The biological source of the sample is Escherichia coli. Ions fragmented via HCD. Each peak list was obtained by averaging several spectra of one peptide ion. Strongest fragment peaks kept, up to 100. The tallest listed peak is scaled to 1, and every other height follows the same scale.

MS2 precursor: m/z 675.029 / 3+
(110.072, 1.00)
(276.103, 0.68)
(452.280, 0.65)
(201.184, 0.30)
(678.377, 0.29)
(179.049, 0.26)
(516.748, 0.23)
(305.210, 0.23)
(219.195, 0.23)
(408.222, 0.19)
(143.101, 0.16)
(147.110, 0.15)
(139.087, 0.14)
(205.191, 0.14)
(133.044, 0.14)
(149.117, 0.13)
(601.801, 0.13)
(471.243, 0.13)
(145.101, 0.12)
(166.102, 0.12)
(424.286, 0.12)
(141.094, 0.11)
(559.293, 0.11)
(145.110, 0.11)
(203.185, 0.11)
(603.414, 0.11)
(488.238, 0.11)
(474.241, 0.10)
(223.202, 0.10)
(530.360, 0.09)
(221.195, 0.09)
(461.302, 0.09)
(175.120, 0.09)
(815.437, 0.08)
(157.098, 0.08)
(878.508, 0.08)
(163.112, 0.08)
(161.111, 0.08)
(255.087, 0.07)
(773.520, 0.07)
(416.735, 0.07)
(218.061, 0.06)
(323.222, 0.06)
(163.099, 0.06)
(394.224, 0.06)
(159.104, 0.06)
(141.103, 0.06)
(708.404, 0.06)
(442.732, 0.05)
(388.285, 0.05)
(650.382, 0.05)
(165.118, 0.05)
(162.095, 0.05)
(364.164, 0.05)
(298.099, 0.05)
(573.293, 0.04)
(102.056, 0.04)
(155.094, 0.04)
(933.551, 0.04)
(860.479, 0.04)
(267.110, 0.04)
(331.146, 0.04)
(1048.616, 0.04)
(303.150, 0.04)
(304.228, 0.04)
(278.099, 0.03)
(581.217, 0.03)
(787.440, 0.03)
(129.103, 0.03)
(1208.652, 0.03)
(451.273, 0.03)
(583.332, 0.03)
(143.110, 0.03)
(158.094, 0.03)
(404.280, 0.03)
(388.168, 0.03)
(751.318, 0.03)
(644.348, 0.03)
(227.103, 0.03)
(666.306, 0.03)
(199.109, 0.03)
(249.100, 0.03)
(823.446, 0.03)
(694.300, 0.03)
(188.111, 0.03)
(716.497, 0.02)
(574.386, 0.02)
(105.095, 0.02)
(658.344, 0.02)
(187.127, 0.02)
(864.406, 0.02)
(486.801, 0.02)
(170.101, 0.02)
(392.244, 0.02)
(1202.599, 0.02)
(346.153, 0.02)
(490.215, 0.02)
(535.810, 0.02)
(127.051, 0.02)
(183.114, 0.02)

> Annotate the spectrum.
imm. H 110.072
y(2) 276.103
b(1) 452.280
b(3) 678.377
y(1) 179.049
b(6) 2+ 516.748
tag ion 305.210
b(4) 2+ 408.222
imm. C(cam) 133.044
b(8) 2+ 601.801
a(1) 424.286
internal GIK[iTRAQ8plex] 603.414
b(5) 2+ 488.238
internal K[iTRAQ8plex]P 530.360
b(4) 815.437
y(5) 878.508
internal C[Carbamidomethyl]G 218.061
y(3) 708.404
a(3) 650.382
internal PEH 364.164
internal HC[Carbamidomethyl] 298.099
b(7) 2+ 573.293
imm. E 102.056
internal EH 267.110
internal C[Carbamidomethyl]GI 331.146
y(7) 1048.616
internal PEHC[Carbamidomethyl]G 581.217
a(4) 787.440
y(8) 1208.652
internal C[Carbamidomethyl]GIG 388.168
internal PE 227.103
internal PE-CO 199.109
internal EH-H2O 249.100
internal PEHC[Carbamidomethyl]GI 694.300
internal IGIK[iTRAQ8plex] 716.497
b(9) 2+ 658.344
b(8) 1202.599
internal PEH-H2O 346.153

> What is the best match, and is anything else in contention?
[iTRAQ8plex]-FPEHC[Carbamidomethyl]GIGIK[iTRAQ8plex]PC[Carbamidomethyl] (99%)

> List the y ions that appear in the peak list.
y1, y2, y3, y5, y7 and y8.